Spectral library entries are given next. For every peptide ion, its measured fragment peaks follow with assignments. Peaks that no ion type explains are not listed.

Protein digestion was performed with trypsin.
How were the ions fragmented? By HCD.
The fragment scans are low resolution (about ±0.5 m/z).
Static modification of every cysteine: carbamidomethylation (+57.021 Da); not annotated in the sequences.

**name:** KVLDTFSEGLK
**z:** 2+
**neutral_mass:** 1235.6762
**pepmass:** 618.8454
# mass  Rel. Int.  annotation
120.05  16  Imm-F
129.13  100  y1-H2O
147.16  16  y1
317.31  20  y3
446.36  9  y4
533.27  12  y5
680.52  8  y6
781.50  17  y7
896.56  22  y8
897.57  10  y8 M+1
1009.67  42  y9
1010.60  22  y9 M+1
1108.69  20  y10
1109.73  15  y10 M+1
$$$$
Assignment confidence: 99%

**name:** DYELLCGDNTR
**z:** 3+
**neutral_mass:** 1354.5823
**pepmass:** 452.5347
# mass  Rel. Int.  annotation
136.09  23  Imm-Y
158.15  5  y1-NH3
175.15  17  y1
251.13  100  a2
276.20  9  y2
279.15  42  b2
373.18  12  y3-NH3
390.21  45  y3
391.22  10  y3 M+1
408.17  33  b3
409.13  8  b3 M+1
505.30  11  y4
521.29  6  b4
562.33  31  y5
563.30  12  y5 M+1
722.34  28  y6
723.37  10  y6 M+1
$$$$
Assignment confidence: 99%

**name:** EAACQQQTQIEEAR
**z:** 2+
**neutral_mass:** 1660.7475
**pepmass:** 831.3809
# mass  Rel. Int.  annotation
173.09  13  a2
175.09  33  y1
201.11  33  b2
246.16  68  y2
254.12  15  b3-H2O
272.07  28  b3
375.17  34  y3
504.30  66  y4
505.24  17  y4 M+1
617.45  46  y5
745.44  33  y6
846.55  96  y7
847.54  33  y7 M+1
956.61  18  y8-H2O
957.52  32  y8-NH3
974.64  100  y8
975.62  35  y8 M+1
1085.69  26  y9-NH3
1086.61  18  y9-NH3 M+1
1102.70  72  y9
1103.60  32  y9 M+1
1213.66  35  y10-NH3
1214.75  19  y10-NH3 M+1
1230.76  44  y10
1231.68  22  y10 M+1
1390.70  21  y11
$$$$
Assignment confidence: 99%

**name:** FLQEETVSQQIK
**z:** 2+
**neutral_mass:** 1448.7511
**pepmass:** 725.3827
# mass  Rel. Int.  annotation
129.12  32  y1-H2O
147.06  20  y1
233.17  100  a2
260.18  29  y2
261.16  33  b2
370.25  29  y3-H2O
371.27  31  b3-H2O or y3-NH3
389.23  17  b3
499.35  18  y4-NH3
516.39  14  y4
586.35  19  y5-NH3 or y10-H2O 2+
603.42  71  y5
604.31  12  y5 M+1
702.50  42  y6
703.50  12  y6 M+1
803.57  34  y7
804.57  20  y7 M+1
932.52  26  y8
933.49  18  y8 M+1
1061.63  44  y9
1062.60  19  b9
$$$$
Assignment confidence: 99%

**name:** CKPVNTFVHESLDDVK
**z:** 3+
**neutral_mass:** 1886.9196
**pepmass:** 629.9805
# mass  Rel. Int.  annotation
147.15  100  y1
228.10  32  y2-H2O
246.22  96  y2
271.17  80  b2-H2O
289.17  50  b2
434.21  29  b11 3+
582.32  28  b5-NH3
636.38  40  y11-H2O 2+
676.43  32  y6
702.43  30  y12 2+
764.45  92  b13 2+
924.55  30  y8-H2O
942.59  68  y8
943.52  37  y8 M+1
1041.57  31  y9
$$$$
Assignment confidence: 99%